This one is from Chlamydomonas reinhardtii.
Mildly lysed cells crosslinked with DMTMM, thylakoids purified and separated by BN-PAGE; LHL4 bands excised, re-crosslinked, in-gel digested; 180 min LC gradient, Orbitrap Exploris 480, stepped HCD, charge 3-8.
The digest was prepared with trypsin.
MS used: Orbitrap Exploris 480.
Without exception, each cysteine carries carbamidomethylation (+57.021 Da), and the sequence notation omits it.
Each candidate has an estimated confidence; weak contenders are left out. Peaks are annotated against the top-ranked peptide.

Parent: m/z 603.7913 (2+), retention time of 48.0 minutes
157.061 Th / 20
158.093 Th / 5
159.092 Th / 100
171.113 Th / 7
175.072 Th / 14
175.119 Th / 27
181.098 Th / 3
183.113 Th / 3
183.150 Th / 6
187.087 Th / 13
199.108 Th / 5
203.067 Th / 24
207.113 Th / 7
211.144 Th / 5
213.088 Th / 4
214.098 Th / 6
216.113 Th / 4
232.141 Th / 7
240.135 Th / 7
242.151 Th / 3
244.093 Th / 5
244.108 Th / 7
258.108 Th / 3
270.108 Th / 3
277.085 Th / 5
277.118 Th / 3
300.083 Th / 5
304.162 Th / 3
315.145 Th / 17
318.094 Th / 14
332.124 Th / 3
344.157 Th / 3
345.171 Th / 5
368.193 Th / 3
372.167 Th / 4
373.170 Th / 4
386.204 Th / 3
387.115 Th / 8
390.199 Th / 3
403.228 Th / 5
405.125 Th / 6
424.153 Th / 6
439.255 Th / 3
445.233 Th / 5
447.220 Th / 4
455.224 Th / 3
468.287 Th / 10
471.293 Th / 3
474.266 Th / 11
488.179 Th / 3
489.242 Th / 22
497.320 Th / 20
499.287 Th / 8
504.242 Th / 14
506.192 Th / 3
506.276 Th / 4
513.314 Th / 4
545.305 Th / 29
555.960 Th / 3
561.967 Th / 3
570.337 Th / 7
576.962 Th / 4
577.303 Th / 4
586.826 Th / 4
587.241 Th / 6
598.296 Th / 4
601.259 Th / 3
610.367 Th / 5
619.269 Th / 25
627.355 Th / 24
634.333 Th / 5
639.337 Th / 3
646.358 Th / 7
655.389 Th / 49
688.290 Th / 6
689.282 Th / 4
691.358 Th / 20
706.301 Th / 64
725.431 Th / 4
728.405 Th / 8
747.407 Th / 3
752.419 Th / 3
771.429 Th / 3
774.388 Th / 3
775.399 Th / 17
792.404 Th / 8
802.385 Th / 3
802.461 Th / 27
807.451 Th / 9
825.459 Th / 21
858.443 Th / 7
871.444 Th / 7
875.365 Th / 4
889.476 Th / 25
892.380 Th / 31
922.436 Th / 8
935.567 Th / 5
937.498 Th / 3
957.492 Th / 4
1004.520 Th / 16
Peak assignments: no assignments
Top candidate: no peptide assigned
Observed mass: 1205.568 Da